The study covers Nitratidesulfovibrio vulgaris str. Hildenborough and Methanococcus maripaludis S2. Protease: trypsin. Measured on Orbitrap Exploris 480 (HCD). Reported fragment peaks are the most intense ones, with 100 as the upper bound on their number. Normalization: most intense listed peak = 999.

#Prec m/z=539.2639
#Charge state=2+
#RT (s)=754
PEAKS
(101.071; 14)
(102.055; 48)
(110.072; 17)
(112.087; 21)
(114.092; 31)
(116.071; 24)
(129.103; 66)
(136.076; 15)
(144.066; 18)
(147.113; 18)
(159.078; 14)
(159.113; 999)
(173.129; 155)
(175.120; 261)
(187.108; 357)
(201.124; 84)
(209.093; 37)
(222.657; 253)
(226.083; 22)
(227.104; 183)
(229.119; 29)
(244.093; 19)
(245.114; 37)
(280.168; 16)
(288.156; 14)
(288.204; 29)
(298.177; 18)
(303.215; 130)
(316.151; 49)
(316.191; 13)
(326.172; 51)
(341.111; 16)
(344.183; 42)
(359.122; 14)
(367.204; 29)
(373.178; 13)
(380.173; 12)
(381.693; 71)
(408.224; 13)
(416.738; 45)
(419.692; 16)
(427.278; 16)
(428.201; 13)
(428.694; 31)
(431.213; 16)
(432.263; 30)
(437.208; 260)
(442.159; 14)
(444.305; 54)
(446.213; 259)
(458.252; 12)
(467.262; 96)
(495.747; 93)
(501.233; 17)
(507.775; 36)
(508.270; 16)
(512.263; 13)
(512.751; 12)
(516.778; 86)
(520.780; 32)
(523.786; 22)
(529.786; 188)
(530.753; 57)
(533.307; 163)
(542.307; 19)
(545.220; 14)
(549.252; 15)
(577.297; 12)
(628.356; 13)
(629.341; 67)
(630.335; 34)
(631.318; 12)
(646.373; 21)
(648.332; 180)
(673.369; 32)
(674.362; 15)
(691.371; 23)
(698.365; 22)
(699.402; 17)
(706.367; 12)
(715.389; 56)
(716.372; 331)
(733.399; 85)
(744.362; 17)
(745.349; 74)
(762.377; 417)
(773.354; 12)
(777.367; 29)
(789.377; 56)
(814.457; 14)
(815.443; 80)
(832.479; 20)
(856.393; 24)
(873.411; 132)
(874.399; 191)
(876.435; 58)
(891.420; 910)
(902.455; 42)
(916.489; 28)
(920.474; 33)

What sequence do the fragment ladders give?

The precursor at m/z 539.2639 with charge 2+ has a neutral mass of 1076.513 Da.

y series from the C-terminal end, starting value H2O + H+ (19.018):
y1 175.120: +156.102 = R
y2 303.215: +128.095 = K
y3 432.263: +129.048 = E
y4 533.307: +101.044 = T
y5 648.332: +115.025 = D
y6 762.377: +114.045 = N
y7 891.420: +129.043 = E
Last y ion to whole peptide (MH+): 186.10 = a gap consistent with S + V

b ladder as read from the N-terminus, with a proton (1.007) as the base:
b2 187.108: +186.101 = a gap consistent with S + V
b3 316.151: +129.043 = E
b5 545.220: +229.069 = a gap consistent with D + N

These steps get as far as <186.101>ENDTEKR, leaving the gaps open.

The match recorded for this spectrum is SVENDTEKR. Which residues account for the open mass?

186.101: SV, 186.100 by calculation
Whole peptide: calculated 1076.510 Da, measured 1076.513.

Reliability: 99%
Explained peaks:
102.06 → immonium E
112.09 → immonium R-NH3
159.11 → a2
175.12 → y1
187.11 → b2
201.12 → internal VE-CO
226.08 → internal EN-H2O
229.12 → internal VE
244.09 → internal EN
288.16 → a3
303.22 → y2
316.15 → b3
341.11 → internal END-H2O
359.12 → internal END
373.18 → y6-NH3++
381.69 → y6++
432.26 → y3
437.21 → y7-H2O++
446.21 → y7++
495.75 → y8++
530.75 → p-NH3++
533.31 → y4
545.22 → b5
648.33 → y5
744.36 → y6-H2O
745.35 → y6-NH3
762.38 → y6
873.41 → y7-H2O
874.40 → y7-NH3
891.42 → y7